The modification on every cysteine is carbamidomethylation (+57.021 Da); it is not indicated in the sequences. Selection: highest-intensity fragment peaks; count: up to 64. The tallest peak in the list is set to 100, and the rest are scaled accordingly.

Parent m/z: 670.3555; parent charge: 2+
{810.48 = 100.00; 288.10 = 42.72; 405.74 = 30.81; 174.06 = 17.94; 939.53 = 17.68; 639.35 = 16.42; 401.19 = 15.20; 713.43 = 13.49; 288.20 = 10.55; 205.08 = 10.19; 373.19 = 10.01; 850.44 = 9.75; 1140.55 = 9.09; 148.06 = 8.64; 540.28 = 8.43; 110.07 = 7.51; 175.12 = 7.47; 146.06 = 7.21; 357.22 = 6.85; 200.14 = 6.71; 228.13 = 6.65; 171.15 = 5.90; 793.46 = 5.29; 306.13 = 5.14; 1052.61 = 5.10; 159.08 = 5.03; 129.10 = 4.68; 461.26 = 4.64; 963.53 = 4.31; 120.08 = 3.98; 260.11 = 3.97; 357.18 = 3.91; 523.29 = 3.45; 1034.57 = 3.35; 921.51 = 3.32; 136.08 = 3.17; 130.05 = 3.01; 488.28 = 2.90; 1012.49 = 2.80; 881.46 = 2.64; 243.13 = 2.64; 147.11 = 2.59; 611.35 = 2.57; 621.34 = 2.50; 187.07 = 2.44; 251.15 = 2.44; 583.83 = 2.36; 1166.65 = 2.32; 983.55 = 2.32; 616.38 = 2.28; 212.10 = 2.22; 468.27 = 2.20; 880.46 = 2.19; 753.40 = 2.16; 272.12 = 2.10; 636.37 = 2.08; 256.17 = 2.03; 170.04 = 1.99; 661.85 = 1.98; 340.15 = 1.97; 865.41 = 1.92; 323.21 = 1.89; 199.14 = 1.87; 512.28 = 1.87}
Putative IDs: {"[+42.0106]-MNLEPPKAEIR": "99%"}
Modifications: acetylation on the N-terminus; Formula: C58H98N16O18S; Intensity explained: 69%; Bonds covered: 9 of 10; From protein: Retinal rod rhodopsin-sensitive cGMP 3',5'-cyclic phosphodiesterase subunit gamma (PDE6G, P04972); Residues: 1-11; Organism: Bos taurus; Measured neutral mass: 1338.696 Da
Peak identities: 146.06 = a1 | 174.06 = b1 | 175.12 = y1 | 200.14 = int. KA | 228.13 = int. NL | 243.13 = int. LE | 260.11 = a2 | 288.10 = b2 | 288.20 = y2 | 323.21 = int. PPK | 357.18 = int. NLE | 357.22 = y6²⁺ | 373.19 = a3 | 401.19 = b3 | 405.74 = y7²⁺ | 461.26 = y8-H2O²⁺ | 488.28 = y4 | 523.29 = int. PPKAE | 583.83 = y10²⁺ | 616.38 = y5 | 636.37 = int. PPKAEI | 661.85 = parent-NH3²⁺ | 713.43 = y6 | 793.46 = y7-NH3 | 810.48 = y7 | 921.51 = y8-H2O | 939.53 = y8 | 1052.61 = y9 | 1166.65 = y10

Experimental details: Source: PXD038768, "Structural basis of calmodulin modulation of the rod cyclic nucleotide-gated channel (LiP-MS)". Sample species: Bos taurus. Limited proteolysis coupled to mass spectrometry (LiP-MS) was used to map structural changes in the rod cyclic nucleotide-gated channel when it binds calmodulin, directly in native bovine rod outer segment membranes. Membrane suspensions were incubated with increasing amounts of calmodulin (0-3 ug) and briefly digested with proteinase K (LiP), or mock-treated with water as trypsin-only controls, in quadruplicates. Experimental condition: material: rod outer segment membranes. The digesting enzyme was trypsin. Spectra were acquired by HCD fragmentation; the instrument was Orbitrap Exploris 480.